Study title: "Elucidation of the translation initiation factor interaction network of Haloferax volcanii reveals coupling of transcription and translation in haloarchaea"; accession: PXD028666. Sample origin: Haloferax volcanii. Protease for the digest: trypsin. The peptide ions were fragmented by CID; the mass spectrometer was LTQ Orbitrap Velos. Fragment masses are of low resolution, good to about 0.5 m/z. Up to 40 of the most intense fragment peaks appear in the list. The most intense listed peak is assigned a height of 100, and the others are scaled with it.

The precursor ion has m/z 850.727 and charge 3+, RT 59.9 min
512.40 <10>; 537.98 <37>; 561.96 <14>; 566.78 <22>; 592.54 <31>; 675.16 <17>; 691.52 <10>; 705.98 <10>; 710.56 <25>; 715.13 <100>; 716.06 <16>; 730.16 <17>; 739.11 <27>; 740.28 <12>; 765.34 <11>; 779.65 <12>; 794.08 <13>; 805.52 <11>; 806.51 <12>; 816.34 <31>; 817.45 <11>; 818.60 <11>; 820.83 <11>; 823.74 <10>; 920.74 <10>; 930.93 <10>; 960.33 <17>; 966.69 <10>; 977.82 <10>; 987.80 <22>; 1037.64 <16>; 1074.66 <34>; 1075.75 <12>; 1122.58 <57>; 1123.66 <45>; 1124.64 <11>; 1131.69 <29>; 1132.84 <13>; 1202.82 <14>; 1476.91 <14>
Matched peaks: 715.13 is y14(2+), 1122.58 is b9, 1123.66 is b9 13C, 537.98 is y10(2+), 1074.66 is y10, 592.54 is y5, 816.34 is b15(2+), 1131.69 is y11, 739.11 is b13(2+), 710.56 is b12(2+), 566.78 is y11(2+), 730.16 is b13-18(2+), 675.16 is b11(2+), 561.96 is b9(2+), 1476.91 is b13, 1202.82 is y12, 1132.84 is y11 13C, 1075.75 is y10 13C, 779.65 is y21(3+), 805.52 is y7, 765.34 is b6, 977.82 is y9, 512.40 is b8(2+), 691.52 is y6, 705.98 is y14-18(2+), 920.74 is y8
Matches:
- TIEM[Oxidation]HHEEVPEAGPGDNVGFNVR [98%]
PTMs: oxidation on M4 | Formula: C108H164N32O38S | Matched intensity: 78% | Backbone bonds with an ion: 12 of 22 | Protein: Elongation factor 1-alpha (tef1a2, D4GWR0) | Species: Haloferax volcanii